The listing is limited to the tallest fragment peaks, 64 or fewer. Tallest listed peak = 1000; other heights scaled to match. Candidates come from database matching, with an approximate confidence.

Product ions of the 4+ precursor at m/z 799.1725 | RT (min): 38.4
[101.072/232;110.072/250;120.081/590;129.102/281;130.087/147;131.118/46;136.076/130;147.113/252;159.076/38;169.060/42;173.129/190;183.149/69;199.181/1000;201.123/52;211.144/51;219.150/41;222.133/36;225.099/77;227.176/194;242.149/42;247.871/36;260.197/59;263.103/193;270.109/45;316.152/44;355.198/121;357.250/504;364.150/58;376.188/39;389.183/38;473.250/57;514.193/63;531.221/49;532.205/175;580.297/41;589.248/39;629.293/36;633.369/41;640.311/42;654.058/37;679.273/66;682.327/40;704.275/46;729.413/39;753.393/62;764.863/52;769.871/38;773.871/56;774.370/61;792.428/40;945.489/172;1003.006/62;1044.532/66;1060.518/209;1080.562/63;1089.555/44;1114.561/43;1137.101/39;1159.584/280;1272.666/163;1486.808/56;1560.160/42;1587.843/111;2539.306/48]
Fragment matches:
y1 +K 147.11
y2 +I 260.20
y3 +P 357.25
y6 +KED 729.41
y8 +SE 945.49
y8^2+ 473.25
y9 +D 1060.52
y10 +V 1159.58
y10^2+ 580.30
y11 +L 1272.67
y13 +TI 1486.81
y14 +T 1587.84
y18^2+ 1044.53
b2 +LI 227.18
y1-18 129.10
y1-17 130.09
b10-17 1089.56
a2 199.18
internal-GT 159.08
internal-LS-28 173.13
internal-PI-28 183.15
internal-LS 201.12
internal-PI 211.14
internal-SH 225.10
internal-IQ 242.15
internal-FD 263.10
internal-TFD 364.15
internal-DFL 376.19
imm Q 101.07
imm H 110.07
imm F 120.08
imm Y 136.08
Peptide matches:
1) LIQGTFDFLALSHYTTILVDSEKEDPIK: 0.90
Modified residues: none
Intensity explained: 77%
Species: Homo sapiens
Order not fixed by the main ion series: Q3-A10, L11-Y14, T16-I17, S21-E22, K23-D25

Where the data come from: Sample: Homo sapiens. Sample details: method: PRM, Q Exactive, gel band 75-150 kDa; material: recombinant human full-length alpha-Klotho protein (control). Proteins were cut into peptides with trypsin. Fragmentation method: HCD.